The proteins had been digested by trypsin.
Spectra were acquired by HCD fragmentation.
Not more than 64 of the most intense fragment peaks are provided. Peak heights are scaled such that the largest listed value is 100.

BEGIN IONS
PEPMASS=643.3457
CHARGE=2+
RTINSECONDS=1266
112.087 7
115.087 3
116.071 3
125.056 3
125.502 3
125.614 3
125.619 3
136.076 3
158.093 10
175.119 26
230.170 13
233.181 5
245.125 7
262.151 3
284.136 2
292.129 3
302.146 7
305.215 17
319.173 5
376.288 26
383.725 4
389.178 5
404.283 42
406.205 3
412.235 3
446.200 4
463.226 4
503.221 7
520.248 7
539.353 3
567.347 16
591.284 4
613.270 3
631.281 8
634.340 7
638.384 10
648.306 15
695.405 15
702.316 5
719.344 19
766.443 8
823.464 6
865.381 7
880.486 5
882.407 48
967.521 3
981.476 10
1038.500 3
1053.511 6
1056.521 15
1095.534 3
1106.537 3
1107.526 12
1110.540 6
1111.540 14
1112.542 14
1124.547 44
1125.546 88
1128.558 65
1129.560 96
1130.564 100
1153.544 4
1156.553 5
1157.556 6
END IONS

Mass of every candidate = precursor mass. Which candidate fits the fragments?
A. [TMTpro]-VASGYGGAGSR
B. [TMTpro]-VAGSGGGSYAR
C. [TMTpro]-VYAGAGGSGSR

Option C. b and y ions matched: 6 for A, 3 for B and 18 for C.

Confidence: near certain
Peak labels: immonium R-NH3 = 112.087, immonium Y = 136.076, y1-NH3+ = 158.093, y1+ = 175.119, y2-NH3+ = 245.125, y2+ = 262.151, int. YAG = 292.129, y3-NH3+ = 302.146, tag ion = 305.215, y3+ = 319.173, a1+ = 376.288, y4-NH3+ = 389.178, b1+ = 404.283, y4+ = 406.205, y5-NH3+ = 446.200, y5+ = 463.226, y6-NH3+ = 503.221, y6+ = 520.248, a2+ = 539.353, b2+ = 567.347, y7+ = 591.284, y8-NH3+ = 631.281, prec-H2O++ = 634.340, b3+ = 638.384, y8+ = 648.306, b4+ = 695.405, y9-NH3+ = 702.316, y9+ = 719.344, b5+ = 766.443, b6+ = 823.464, y10-NH3+ = 865.381, b7+ = 880.486, y10+ = 882.407, b8+ = 967.521